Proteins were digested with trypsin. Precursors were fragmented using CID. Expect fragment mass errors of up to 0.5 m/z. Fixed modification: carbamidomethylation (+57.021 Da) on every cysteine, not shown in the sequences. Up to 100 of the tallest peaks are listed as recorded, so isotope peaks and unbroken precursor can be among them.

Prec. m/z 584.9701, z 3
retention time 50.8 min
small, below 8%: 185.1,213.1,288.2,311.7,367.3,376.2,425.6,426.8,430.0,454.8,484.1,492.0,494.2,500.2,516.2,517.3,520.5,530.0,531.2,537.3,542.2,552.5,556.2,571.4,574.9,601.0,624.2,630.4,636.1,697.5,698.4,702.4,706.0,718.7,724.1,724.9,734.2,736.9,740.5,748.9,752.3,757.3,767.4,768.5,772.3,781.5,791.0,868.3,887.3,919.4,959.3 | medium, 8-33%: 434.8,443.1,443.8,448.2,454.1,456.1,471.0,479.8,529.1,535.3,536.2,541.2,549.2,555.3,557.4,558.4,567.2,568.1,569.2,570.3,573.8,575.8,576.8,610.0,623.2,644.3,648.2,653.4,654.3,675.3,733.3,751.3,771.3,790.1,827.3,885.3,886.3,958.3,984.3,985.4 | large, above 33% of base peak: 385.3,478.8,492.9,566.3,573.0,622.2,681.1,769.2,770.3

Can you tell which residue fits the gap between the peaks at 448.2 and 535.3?
Observed difference: 87.1. Matching residue: serine (S). Residue mass: 87.0.

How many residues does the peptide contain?
15 amino acid residues.

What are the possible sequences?
* KLDVVSNEVFSSCLR: 99%

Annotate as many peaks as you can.
288.2 [y_2], 385.3 [y_6++], 434.8 [y_7++], 443.1 [b_8++], 448.2 [y_3], 456.1 [b_4], 492.9 [b_9++], 535.3 [y_4], 536.2 [y_4 13C], 555.3 [b_5], 557.4 [b_10-H2O++], 566.3 [b_10++], 610.0 [b_11++], 622.2 [y_5], 623.2 [y_5 13C], 644.3 [b_12-H2O++], 653.4 [b_12++], 733.3 [b_13++], 769.2 [y_6], 770.3 [y_6 13C], 790.1 [b_14++], 868.3 [y_7], 885.3 [b_8], 886.3 [b_8 13C], 984.3 [b_9], 985.4 [b_9 13C]

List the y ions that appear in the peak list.
y2, y3, y4, y5, y6 and y7.

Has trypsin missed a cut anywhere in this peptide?
1 skipped, after K1.

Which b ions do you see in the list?
b4, b5, b8, b9, b10, b11, b12, b13 and b14.